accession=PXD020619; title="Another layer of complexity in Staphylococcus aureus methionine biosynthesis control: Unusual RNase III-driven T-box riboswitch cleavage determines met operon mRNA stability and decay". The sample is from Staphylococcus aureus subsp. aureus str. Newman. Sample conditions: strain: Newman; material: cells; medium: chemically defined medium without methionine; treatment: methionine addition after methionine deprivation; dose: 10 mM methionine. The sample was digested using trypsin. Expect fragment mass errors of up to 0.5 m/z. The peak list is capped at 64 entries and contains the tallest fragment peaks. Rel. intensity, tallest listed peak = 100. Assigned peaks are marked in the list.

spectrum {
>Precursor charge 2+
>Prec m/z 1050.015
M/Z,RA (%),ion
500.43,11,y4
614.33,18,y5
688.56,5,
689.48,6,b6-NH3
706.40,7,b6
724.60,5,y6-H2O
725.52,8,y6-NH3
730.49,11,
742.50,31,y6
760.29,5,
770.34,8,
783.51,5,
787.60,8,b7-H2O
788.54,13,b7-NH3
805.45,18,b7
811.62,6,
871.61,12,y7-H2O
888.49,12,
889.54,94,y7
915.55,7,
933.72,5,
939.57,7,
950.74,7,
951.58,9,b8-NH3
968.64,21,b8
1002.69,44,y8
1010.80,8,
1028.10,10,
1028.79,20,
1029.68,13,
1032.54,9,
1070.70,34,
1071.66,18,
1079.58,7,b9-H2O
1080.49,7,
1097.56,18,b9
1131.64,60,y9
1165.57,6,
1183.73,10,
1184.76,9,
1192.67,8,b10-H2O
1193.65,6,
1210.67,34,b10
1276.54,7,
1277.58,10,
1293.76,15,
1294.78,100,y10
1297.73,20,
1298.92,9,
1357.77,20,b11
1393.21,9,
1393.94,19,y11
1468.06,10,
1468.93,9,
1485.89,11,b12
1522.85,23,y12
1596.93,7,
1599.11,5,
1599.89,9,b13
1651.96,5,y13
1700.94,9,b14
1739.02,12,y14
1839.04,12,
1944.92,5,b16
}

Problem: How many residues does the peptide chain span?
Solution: Residues: 17.

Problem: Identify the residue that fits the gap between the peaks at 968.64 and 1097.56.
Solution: The two peaks differ by 128.92; this matches glutamate (E), residue mass 129.04.

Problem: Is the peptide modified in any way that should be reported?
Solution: Yes. Modification(s): a heavy SILAC label on K17.

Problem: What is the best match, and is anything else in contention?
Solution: FNVSEEVYEIFQNTMLK[Label:13C(6)15N(2)] (firm)

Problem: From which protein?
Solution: Transketolase (tkt, P66962), residues 285 to 301.

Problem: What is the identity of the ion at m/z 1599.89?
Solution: The ion observed at m/z 1599.89 is b13. It represents the first 13 residues (FNVSEEVYEIFQN), charge 1+.

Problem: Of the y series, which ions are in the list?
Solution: y4, y5, y6, y7, y8, y9, y10, y11, y12, y13 and y14.

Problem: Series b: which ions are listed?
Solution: b6, b7, b8, b9, b10, b11, b12, b13, b14 and b16.